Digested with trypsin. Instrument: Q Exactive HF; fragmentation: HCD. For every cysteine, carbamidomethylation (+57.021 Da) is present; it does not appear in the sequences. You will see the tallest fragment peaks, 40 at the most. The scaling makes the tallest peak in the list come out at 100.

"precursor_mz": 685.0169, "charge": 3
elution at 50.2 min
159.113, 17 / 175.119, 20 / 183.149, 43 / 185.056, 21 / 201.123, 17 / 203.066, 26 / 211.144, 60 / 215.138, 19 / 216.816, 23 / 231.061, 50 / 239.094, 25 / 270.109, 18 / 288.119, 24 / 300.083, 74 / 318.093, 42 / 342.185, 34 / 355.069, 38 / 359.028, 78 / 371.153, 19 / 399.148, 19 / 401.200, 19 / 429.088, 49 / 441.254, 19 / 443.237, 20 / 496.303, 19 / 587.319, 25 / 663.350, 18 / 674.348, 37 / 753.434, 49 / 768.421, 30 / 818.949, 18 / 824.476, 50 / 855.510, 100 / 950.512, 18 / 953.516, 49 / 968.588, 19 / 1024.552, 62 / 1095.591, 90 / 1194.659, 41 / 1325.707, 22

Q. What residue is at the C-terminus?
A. R (arginine).

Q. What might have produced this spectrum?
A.
* DDSVTPLMVAAEAGSIHALR, probability 99%

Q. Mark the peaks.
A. y(11) (1095.591), b(3)-H2O (300.083), y(10) (1024.552), int(PL) (211.144), b(2) (231.061), y(8) (824.476), y(7) (753.434), y(9) (953.516), int(PL-CO) (183.149), b(3) (318.093), y(12) (1194.659), int(PLM) (342.185), y(15)++ (768.421), a(2) (203.066), y(13) (1325.707), y(1) (175.119), y(4) (496.303), b(4)-H2O (399.148), int(PLMV) (441.254), y(13)++ (663.350), y(16)++ (818.949), int(VT) (201.123)
Probably co-isolated: ASEILPLLPYPR (2+), giving b(3) (288.119), b(4) (401.200), y(7) (855.510), y(8) (968.588)